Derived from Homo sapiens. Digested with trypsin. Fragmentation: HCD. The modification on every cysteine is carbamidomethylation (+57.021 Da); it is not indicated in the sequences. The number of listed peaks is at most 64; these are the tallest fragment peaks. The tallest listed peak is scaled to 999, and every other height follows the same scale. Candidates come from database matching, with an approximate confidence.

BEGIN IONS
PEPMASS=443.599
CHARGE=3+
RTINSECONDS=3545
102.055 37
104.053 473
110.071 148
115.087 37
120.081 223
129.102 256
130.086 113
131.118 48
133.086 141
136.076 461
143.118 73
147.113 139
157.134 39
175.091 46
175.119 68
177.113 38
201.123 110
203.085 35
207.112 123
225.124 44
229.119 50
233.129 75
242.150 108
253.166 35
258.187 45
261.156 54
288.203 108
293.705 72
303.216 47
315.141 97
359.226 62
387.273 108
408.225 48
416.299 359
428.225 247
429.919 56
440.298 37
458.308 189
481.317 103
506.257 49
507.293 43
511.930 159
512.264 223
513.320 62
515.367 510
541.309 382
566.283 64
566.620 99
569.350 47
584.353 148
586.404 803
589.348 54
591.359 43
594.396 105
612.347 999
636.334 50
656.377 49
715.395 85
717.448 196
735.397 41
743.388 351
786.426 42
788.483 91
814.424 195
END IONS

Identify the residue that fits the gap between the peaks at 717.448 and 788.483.
Observed 71.035, residue mass 71.037, matched to alanine (A).

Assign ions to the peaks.
612.347 = b5; 586.404 = y5; 515.367 = y4; 104.053 = immonium M; 541.309 = b4; 416.299 = y3; 743.388 = b6; 129.102 = y1-18; 428.225 = b3; 717.448 = y6; 814.424 = b7; 584.353 = a5; 147.113 = y1; 130.086 = y1-17; 315.141 = b2; 788.483 = y7; 715.395 = a6; 293.705 = y5^2+; 359.226 = y6^2+; 303.216 = y2; 175.091 = internal AM-28; 258.187 = y4^2+; 786.426 = a7; 440.298 = internal AVIR; 203.085 = internal AM

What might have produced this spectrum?
(+43.01)-DRLLAMAVIRK
Probability: 99%

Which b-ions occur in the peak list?
b2, b3, b4, b5, b6 and b7.

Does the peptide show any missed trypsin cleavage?
Uncut after R2 and R10; total 2.

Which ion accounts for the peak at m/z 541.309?
m/z 541.309 is labelled b4, which refers to the first 4 residues (DRLL), charge 1+.